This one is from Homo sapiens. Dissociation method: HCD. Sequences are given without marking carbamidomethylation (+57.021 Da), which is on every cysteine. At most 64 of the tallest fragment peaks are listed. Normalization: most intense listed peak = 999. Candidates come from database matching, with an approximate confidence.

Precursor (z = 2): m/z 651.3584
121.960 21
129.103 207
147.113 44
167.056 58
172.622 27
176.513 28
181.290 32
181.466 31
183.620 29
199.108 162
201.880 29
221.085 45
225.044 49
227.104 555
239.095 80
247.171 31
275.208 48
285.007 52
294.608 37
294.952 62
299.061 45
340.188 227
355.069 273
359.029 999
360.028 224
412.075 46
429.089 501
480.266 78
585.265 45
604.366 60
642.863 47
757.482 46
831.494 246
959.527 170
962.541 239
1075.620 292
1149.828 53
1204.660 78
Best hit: PEIMNITEVKK, probability 99%
Mods: none
Elemental formula: C57H100N14O18S
Error: -2.9 ppm
Intensity explained: 42%
Observed mass: 1300.702 Da
Annotation: [(129.10, "y1-H2O"), (147.11, "y1"), (199.11, "a2"), (227.10, "b2"), (275.21, "y2"), (340.19, "b3"), (585.27, "b5"), (604.37, "y5"), (831.49, "y7"), (962.54, "y8"), (1075.62, "y9"), (1204.66, "y10")]